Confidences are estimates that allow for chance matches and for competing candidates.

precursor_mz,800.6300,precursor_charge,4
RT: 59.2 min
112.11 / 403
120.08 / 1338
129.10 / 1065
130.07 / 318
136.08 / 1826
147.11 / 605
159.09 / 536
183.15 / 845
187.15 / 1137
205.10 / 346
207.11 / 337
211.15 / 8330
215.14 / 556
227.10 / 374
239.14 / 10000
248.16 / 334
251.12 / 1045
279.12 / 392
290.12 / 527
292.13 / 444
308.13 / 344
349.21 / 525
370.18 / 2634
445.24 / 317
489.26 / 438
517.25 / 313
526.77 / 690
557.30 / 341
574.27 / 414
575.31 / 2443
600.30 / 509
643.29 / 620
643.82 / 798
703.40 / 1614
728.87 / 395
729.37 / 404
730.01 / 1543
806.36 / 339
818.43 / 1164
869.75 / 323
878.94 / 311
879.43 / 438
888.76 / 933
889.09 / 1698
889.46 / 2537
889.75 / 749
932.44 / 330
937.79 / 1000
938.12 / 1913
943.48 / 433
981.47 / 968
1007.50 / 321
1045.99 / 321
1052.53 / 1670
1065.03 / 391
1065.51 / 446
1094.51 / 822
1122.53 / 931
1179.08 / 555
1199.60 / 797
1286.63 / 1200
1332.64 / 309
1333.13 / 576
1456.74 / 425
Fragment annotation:
147.11 y1 +K
248.16 y2 +T
349.21 y3 +T
575.31 y5 +PE
703.40 y6 +K
818.43 y7 +D
445.24 y8²⁺ +A
1052.53 y9 +Y
526.77 y9²⁺
1199.60 y10 +F
600.30 y10²⁺
1286.63 y11 +S
643.82 y11²⁺
1456.74 y13 +GL
728.87 y13²⁺
878.94 y15²⁺ +NW
1007.50 y17²⁺ +EK
1065.03 y18²⁺ +D
1122.53 y19²⁺ +D
1179.08 y20²⁺ +L
869.75 y22³⁺ +SY
1332.64 y23²⁺ +G
888.76 y23³⁺
937.79 y24³⁺ +F
981.47 y25³⁺ +M
129.10 y1-H2O
557.30 y5-H2O
290.12 int. GSY-H2O
292.13 int. FGS
308.13 int. GSY
120.08 imm(F)
136.08 imm(Y)
159.09 imm(W)
729.37 y13²⁺+i
879.43 y15²⁺+i
889.09 y23³⁺+i
938.12 y24³⁺+i
Call: [Carbamyl]-TLMFGSYLDDEKNWGLSFYADKPETTK 99%
Formula: C145H211N33O47S; Precursor error: +1.7 ppm; Explained intensity: 45%; From protein: Alpha-1-acid glycoprotein 2 (ORM2, P19652); Location: 127-153; Stretches of unproven order: T1-L2, S6-Y7, E11-K12, N13-W14, G15-L16, P23-E24

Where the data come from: Sample source (organism): Homo sapiens. Digestion: trypsin. Fragmentation by HCD.